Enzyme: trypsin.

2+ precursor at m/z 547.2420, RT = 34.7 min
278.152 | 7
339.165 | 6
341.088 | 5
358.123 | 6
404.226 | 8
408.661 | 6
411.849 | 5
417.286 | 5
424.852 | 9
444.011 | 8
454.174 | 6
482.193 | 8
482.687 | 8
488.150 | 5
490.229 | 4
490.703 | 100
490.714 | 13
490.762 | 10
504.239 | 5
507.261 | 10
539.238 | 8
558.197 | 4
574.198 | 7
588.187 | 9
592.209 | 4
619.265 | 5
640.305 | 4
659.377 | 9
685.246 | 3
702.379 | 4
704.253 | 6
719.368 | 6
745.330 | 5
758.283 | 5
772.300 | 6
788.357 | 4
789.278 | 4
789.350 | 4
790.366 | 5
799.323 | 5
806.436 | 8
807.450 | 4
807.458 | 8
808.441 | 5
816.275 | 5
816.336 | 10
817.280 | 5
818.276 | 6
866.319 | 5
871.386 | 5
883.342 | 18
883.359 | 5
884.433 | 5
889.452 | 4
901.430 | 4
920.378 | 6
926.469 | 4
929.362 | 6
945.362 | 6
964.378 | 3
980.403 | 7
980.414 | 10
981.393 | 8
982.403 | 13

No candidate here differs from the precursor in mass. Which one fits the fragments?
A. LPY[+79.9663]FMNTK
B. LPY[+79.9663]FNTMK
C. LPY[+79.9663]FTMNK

(B)

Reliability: 0.90
Assignments:
278.152: y2
454.174: b3
482.193: y7-NH3(2+)
490.703: y7(2+)
640.305: y5
816.336: b6
866.319: y6-NH3
883.342: y6
929.362: b7-H2O
980.403: y7